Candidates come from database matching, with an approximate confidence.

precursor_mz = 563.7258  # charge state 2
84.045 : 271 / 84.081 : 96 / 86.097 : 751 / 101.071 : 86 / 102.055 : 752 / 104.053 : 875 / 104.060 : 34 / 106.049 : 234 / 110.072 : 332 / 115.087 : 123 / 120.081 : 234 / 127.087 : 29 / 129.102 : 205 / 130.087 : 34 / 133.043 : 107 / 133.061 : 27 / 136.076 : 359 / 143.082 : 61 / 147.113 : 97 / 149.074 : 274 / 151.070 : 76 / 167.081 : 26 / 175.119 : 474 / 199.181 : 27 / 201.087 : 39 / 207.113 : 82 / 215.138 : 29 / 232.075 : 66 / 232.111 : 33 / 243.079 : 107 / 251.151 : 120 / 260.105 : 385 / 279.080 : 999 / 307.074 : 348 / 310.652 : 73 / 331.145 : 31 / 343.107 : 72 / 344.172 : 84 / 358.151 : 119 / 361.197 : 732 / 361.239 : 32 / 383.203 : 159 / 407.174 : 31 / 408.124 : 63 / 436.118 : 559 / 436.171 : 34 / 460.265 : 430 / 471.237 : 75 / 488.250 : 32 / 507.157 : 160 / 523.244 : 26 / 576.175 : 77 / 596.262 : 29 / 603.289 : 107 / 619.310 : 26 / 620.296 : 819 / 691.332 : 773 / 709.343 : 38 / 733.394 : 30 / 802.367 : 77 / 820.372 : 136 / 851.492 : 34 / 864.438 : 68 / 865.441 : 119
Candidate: C(pyrocam)YEAC(cam)VWR
P(correct): 75%
Could also be: something unlisted (confidence 25%)
Annotation: 279.080 = a2, 620.296 = y4, 691.332 = y5, 102.055 = imm(E), 361.197 = y2, 436.118 = b3, 175.119 = y1, 460.265 = y3, 260.105 = int C(cam)V, 136.076 = imm(Y), 307.074 = b2, 84.045 = imm(E-H2O), 507.157 = b4, 820.372 = y6, 133.043 = imm(C(cam)), 344.172 = y2-NH3, 802.367 = y6-H2O, 310.652 = y4(2+), 232.075 = int AC(cam), 408.124 = a3, 201.087 = int EA, 232.111 = int C(cam)V-CO, 331.145 = int AC(cam)V

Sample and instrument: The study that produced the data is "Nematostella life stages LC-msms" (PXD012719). This one is from Nematostella vectensis. Protease: trypsin. MS used: Q Exactive. Peaks come from MaxQuant's processed lists, in which most multiply charged fragments are given as 1+.